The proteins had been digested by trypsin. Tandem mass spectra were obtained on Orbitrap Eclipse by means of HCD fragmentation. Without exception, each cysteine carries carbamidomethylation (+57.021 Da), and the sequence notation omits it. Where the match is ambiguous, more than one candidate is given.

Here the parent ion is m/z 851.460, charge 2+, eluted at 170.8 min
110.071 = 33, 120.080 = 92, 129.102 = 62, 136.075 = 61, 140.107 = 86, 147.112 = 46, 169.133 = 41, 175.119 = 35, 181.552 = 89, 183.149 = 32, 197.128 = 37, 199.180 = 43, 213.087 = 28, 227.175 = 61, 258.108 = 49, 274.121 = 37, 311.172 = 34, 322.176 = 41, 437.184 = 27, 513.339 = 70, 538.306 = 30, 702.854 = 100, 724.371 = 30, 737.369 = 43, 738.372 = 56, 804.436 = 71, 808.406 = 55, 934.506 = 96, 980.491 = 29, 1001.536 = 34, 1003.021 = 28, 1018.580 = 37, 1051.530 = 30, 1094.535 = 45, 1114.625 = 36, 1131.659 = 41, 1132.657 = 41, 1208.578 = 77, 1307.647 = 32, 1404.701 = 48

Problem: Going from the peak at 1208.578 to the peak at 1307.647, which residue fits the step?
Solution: Taking the difference yields 99.069, in agreement with valine (V), residue mass 99.068.

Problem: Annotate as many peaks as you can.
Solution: 120.080 immonium F | 129.102 y1-H2O | 147.112 y1 | 199.180 a2 | 227.175 b2 | 311.172 int PVN | 538.306 y4 | 702.854 y12^2+ | 724.371 y6 | 738.372 y13^2+ | 934.506 y8 | 1094.535 y9 | 1208.578 y10 | 1307.647 y11 | 1404.701 y12

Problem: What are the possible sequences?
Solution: LLAPVNCPIADFLMK, probability 0.99
Likely also present: LCYVALDFEQEMATAASSSSLEK (3+, m/z 850.73): 274.121 b2 | 437.184 b3 | 737.369 y7 | 808.406 y8 | 980.491 y10 | 1051.530 y11